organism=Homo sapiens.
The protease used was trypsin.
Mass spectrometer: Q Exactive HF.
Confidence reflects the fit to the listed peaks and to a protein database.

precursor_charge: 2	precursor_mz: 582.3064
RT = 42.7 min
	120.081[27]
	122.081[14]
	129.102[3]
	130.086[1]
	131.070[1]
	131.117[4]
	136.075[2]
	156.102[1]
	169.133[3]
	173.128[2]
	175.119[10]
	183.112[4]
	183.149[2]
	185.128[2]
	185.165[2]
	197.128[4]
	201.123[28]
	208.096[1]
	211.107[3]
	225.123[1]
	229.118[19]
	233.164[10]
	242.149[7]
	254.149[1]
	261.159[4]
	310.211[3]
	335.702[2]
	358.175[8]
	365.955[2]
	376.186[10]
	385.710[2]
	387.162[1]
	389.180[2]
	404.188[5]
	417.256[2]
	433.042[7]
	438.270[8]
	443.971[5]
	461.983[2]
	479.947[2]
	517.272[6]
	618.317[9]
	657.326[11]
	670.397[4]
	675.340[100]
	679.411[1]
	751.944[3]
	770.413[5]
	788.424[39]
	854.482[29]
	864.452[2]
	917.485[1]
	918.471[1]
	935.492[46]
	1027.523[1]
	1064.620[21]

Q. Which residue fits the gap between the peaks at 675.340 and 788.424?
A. The match is leucine or isoleucine (L/I): gap 113.084, residue mass 113.084.

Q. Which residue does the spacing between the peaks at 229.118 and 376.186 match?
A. The spacing comes out at 147.068. That corresponds to phenylalanine (F), residue mass 147.068.

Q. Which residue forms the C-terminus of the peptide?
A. The residue is arginine (R).

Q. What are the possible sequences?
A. EVFLGTLNDR (confident)

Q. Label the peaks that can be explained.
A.
175.119 → y1
404.188 → y3
517.272 → y4
618.317 → y5
675.340 → y6
788.424 → y7
935.492 → y8
229.118 → b2
376.186 → b3
387.162 → y3-NH3
657.326 → y6-H2O
770.413 → y7-H2O
385.710 → y7-H2O²⁺
917.485 → y8-H2O
918.471 → y8-NH3
211.107 → b2-H2O
358.175 → b3-H2O
201.123 → a2
233.164 → FL-CO internal
261.159 → FL internal
120.081 → imm(F)
Probably co-isolated: LQPVLQPLPSPGVGGKR (3+, m/z 581.68): b2 242.149, y4 417.256, b4 438.270, y7 670.397, b6 679.411, y9 854.482, y11 1064.620